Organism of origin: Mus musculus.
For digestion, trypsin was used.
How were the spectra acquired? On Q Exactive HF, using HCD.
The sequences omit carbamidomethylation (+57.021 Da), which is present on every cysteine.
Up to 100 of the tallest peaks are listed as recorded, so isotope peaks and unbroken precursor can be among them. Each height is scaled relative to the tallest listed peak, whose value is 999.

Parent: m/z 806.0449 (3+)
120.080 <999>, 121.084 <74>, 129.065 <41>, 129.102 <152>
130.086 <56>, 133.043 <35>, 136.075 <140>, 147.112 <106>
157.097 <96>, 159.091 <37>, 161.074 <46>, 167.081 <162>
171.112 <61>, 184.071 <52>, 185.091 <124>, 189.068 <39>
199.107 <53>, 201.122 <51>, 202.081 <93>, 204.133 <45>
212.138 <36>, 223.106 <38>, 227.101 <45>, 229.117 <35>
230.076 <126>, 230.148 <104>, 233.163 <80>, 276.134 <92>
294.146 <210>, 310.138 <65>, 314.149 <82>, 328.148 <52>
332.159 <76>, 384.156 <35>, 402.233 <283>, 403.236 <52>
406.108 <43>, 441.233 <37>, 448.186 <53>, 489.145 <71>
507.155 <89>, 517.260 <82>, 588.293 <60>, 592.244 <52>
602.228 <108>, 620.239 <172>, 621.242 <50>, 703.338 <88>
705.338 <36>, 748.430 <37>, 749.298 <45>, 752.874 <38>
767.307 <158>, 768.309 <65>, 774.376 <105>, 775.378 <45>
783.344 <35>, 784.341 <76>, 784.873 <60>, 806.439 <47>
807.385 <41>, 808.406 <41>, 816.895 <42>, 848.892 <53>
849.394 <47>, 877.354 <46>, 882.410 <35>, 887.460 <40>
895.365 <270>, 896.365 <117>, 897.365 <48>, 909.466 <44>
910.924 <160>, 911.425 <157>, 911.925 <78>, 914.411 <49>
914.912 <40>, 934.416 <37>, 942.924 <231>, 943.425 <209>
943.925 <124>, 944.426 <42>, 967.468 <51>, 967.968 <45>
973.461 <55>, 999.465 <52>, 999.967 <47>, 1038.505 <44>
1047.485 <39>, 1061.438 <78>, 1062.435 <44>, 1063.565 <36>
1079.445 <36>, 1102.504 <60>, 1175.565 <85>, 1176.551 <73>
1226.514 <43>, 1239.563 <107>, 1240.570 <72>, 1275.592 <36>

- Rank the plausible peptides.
  NDGGSPVTHYIVECLAWDPTGK (confident, 99%)

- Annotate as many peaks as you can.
  147.112: y1 | 204.133: y2 | 402.233: y4 | 517.260: y5 | 703.338: y6 | 774.376: y7 | 887.460: y8 | 1047.485: y9 | 1275.592: y11 | 230.076: b2 | 129.102: y1-H2O | 130.086: y1-NH3 | 202.081: a2 | 133.043: imm(C(cam)) | 136.075: imm(Y) | 159.091: imm(W) | 403.236: y4 M+1 | 775.378: y7 M+1

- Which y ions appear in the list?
  y1, y2, y4, y5, y6, y7, y8, y9 and y11.

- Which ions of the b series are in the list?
  b2.